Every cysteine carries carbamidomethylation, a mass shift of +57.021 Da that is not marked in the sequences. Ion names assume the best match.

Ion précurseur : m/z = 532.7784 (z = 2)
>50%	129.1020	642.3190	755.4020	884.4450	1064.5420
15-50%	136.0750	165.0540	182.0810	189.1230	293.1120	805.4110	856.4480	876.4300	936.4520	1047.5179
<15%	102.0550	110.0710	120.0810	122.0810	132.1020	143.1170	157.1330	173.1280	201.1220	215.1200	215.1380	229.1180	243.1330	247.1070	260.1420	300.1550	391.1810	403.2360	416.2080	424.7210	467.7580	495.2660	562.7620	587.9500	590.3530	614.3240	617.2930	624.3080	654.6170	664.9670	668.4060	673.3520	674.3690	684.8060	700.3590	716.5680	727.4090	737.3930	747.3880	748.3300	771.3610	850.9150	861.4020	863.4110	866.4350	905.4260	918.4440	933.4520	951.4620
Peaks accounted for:
E immonium 102.0550
y1 132.1020
y2 189.1230
b2 260.1420
y3-H2O 300.1550
b3 391.1810
y6 674.3690
b6 747.3880
y7 805.4110
b7 876.4300
y8-H2O 918.4440
b8 933.4520
y8 936.4520
prec 1064.5420
Interpretation: KMMKDLEGL, confident
Molecular formula: C45H81N11O14S2
Mass error: +1.6 ppm
Intensity explained: 24%

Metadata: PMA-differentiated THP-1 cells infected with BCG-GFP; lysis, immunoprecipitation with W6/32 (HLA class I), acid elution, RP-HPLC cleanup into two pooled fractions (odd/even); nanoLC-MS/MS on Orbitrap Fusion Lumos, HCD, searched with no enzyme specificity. Recorded for this sample: organism: Homo sapiens infected with Mycobacterium bovis BCG; strain: THP-1; material: macrophage-like cells (PMA-differentiated); treatment: infection with BCG-GFP; extract: HLA class I-bound peptides (W6/32 immunoprecipitation); fraction: pooled odd HPLC fractions. A protease was not used on the sample before the peptides were measured. Instrument: Orbitrap Fusion Lumos.